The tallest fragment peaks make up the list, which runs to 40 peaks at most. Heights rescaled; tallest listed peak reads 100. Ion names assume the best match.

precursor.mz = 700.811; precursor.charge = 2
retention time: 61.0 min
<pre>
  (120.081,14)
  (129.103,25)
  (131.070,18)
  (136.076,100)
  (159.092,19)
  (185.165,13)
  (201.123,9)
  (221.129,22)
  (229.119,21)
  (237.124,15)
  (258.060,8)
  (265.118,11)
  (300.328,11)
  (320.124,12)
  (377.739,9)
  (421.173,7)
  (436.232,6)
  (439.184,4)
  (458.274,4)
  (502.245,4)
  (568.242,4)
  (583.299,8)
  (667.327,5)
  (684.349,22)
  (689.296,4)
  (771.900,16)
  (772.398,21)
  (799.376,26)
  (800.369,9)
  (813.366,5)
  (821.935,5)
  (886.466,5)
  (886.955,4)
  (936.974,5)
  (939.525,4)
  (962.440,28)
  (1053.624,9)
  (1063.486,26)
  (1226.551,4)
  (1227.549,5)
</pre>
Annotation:
m/z 436.232: y3+ +FNR
m/z 583.299: y4+ +F
m/z 684.349: y5+ +T
m/z 799.376: y6+ +D
m/z 962.440: y7+ +Y
m/z 1063.486: y8+ +T
m/z 1226.551: y9+ +Y
m/z 439.184: b4+
m/z 667.327: y5-NH3+
m/z 320.124: b3-H2O+
m/z 421.173: b4-H2O+
m/z 237.124: internal YT-CO
m/z 265.118: internal YT
m/z 120.081: immonium F
m/z 136.076: immonium Y
m/z 1227.549: y9+ iso1
Top candidate: SSYTYDTFFNR
Estimated probability: 99%
PTMs: none | Monoisotopic mass: 1399.6044 Da | Bonds covered: 7 of 10 | From protein: Acyl-CoA synthetase (PF3D7_0215000, O96230) | Protein's organism: Plasmodium falciparum | Observed mass: 1399.607 Da | Order not shown by the fragments: F9-R11

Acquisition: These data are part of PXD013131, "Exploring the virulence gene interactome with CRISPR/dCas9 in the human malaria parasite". Sampled organism(s): Plasmodium falciparum 3D7. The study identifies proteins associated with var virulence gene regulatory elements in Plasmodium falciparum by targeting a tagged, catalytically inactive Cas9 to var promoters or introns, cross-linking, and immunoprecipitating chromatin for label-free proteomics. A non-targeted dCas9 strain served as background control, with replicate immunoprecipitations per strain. Recorded for this sample: strain: 3D7. For digestion, trypsin was used. For these measurements the instrument was Q Exactive HF-X and fragmentation was done by HCD.